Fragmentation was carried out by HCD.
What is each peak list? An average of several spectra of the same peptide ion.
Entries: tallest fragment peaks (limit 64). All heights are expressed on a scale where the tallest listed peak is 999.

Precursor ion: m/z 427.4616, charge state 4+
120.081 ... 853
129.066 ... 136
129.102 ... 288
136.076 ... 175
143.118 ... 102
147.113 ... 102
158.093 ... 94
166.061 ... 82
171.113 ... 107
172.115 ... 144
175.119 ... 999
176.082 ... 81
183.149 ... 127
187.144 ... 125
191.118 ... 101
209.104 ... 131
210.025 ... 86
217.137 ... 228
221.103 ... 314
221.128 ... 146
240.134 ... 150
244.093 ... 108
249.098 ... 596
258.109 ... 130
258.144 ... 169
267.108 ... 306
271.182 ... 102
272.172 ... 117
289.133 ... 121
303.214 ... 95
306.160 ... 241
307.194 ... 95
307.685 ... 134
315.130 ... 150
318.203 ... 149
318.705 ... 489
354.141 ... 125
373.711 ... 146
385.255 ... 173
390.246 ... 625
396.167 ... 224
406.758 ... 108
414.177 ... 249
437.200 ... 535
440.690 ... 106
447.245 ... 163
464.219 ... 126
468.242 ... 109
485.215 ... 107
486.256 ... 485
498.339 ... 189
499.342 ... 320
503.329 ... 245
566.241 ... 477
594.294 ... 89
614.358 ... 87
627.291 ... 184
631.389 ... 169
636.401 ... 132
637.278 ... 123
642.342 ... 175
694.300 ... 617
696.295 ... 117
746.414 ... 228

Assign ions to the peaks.
175.12  y1 +R
303.21  y2 +K
390.25  y3 +S
503.33  y4 +I
631.39  y5 +Q
746.41  y6 +D
373.71  y6++
447.25  y7++ +F
267.11  b2 +EH
414.18  b3 +F
485.22  b4 +A
158.09  y1-NH3
614.36  y5-NH3
307.19  y5-H2O++
307.69  y5-NH3++
249.10  b2-H2O
396.17  b3-H2O
694.30  b13-NH3++
244.09  int. DQ
120.08  F immonium

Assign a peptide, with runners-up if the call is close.
EHFANGGTFDQISKR 99%

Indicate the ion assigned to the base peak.
The signal at m/z 175.119 corresponds to y1, namely the last residue (R), charge 1+.

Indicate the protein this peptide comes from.
Sulfate-binding protein (sbp, P0AG78), residues 315 to 329.

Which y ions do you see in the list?
y1, y2, y3, y4, y5, y6 and y7.

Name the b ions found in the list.
b2, b3 and b4.